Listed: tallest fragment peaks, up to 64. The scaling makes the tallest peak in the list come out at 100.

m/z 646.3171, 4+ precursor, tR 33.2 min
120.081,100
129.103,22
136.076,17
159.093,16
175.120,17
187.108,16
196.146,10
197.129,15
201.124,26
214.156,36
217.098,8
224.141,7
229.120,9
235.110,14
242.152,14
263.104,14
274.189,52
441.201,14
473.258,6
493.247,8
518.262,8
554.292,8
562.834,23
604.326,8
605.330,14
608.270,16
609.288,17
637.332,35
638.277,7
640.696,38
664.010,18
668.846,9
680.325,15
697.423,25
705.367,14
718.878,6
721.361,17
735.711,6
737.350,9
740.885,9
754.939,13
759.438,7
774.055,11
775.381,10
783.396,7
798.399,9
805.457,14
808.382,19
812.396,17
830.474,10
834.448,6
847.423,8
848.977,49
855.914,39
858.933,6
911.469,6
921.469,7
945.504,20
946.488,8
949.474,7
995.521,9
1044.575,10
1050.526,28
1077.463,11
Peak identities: immonium F (120.081), immonium Y (136.076), y1 (175.120), a2 (235.110), b2 (263.104), y2 (274.189), y8++ (473.258), y4 (518.262), y10++ (604.326), y17+++ (664.010), y11++ (668.846), y19+++ (735.711), y6 (759.438), y20+++ (774.055), y21+++ (812.396), y7 (830.474), y14++ (847.423), y15++ (911.469), y8 (945.504), y17++ (995.521), y9 (1044.575)
Sequences that fit:
1. FDDTNPAKEEVEYVDAIKEDVR, 0.99
Theoretical neutral mass: 2581.2184 Da
Mass error: +8.1 ppm
Matched intensity: 35%
Bond coverage: 15 of 21
Neutral mass: 2581.239 Da
Order not fixed by the main ion series: T4-N5, P6-A7, E9-V11, I17-K18, E19-D20
Looks chimeric with: QITDLLDAAGM[+15.9949]K/2 at m/z 646.33, with b2 (242.152), y5 (493.247), y6 (608.270), y7 (721.361), y8 (834.448), y9 (949.474), y10 (1050.526)

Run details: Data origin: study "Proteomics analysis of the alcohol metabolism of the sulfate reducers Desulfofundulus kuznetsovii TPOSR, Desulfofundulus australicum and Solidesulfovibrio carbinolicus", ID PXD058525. Recorded for this sample: material: cells; genotype: wild type; treatment: electron donor: methanol; dose: 20 mM; medium: sulfate basal medium with cobalt and vitamin B12; time: mid-exponential phase. Proteins were proteolysed with trypsin. Which instrument and fragmentation? Orbitrap Exploris 480 and HCD.